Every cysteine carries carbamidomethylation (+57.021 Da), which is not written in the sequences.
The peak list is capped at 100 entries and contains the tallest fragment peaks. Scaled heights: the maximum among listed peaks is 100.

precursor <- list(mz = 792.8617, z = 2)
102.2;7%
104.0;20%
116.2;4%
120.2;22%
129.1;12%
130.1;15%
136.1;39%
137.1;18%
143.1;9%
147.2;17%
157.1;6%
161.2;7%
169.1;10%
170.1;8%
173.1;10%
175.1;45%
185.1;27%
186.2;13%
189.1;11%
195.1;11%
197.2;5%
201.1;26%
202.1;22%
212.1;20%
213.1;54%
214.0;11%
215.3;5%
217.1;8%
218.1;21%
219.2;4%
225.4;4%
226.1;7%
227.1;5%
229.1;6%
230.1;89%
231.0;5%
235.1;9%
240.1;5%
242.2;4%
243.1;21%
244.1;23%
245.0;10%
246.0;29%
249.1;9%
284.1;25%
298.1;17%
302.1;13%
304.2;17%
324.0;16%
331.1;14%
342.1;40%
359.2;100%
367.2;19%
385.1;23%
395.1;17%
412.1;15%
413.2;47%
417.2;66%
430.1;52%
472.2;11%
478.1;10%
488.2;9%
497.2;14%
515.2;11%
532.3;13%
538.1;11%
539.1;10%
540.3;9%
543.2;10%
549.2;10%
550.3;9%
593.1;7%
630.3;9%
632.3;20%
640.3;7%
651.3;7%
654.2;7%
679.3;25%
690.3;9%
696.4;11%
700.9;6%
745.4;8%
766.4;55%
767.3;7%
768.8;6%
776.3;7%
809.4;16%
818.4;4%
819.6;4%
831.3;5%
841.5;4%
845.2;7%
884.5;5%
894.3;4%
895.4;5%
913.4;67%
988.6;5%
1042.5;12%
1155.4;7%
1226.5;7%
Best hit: DNEAIEFSFDLER 99%
Formula: C69H101N17O26; Theoretical neutral mass: 1583.7104 Da; Mass error: -1.0 ppm; Matched intensity: 49%; Bonds covered: 11 of 12; Measured neutral mass: 1583.709 Da; Order not fixed by the main ion series: D1-N2
Interpreted peaks: 120.2 is imm. F, 157.1 is y(1)-H2O, 175.1 is y(1), 212.1 is b(2)-H2O, 213.1 is b(2)-NH3, 230.1 is b(2), 304.2 is y(2), 331.1 is a(3), 342.1 is b(3)-NH3, 359.2 is b(3), 412.1 is b(4)-H2O, 413.2 is b(4)-NH3, 417.2 is y(3), 430.1 is b(4), 515.2 is a(5) or y(4)-NH3, 532.3 is y(4), 543.2 is b(5), 654.2 is b(6)-H2O, 679.3 is y(5), 766.4 is y(6), 767.3 is y(6) iso1, 895.4 is y(7)-H2O, 913.4 is y(7), 1042.5 is y(8), 1155.4 is y(9), 1226.5 is y(10)

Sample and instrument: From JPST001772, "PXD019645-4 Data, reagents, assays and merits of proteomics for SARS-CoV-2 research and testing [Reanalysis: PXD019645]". Proteins were cut into peptides with trypsin. The data come from Orbitrap Fusion Lumos. Fragment tolerance: 0.5 m/z.